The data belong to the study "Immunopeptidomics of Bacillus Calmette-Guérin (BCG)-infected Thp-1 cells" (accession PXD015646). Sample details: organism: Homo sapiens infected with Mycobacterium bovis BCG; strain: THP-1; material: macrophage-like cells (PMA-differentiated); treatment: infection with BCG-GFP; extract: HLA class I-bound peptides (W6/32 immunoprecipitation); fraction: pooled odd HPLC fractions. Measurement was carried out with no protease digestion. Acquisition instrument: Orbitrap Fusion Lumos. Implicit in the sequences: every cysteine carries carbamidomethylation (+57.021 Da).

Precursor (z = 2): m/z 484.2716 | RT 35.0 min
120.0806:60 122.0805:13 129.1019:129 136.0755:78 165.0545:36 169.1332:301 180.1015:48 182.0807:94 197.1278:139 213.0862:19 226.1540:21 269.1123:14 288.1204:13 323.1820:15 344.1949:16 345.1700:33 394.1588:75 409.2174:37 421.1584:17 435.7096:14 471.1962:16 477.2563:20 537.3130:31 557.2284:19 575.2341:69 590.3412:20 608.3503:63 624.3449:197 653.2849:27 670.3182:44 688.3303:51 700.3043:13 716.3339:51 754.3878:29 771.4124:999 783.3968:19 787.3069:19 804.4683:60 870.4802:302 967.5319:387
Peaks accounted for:
  182.08 y_1
  409.22 y_3
  537.31 y_4
  624.34 y_5
  771.41 y_6
  870.48 y_7
  197.13 b_2
  344.19 b_3
  754.39 y_6-NH3
  169.13 a_2
  967.53 prec
  120.08 F immonium
  136.08 Y immonium
Proposed peptides:
- PVFSKARY, probability 99%
Modifications: none | Theoretical neutral mass: 966.5287 Da | Matched intensity: 74% | Bonds covered: 6 of 7 | Protein match: Large ribosomal subunit protein uL5 (RPL11, P62913) | Location: 48-55 | Measured neutral mass: 966.529 Da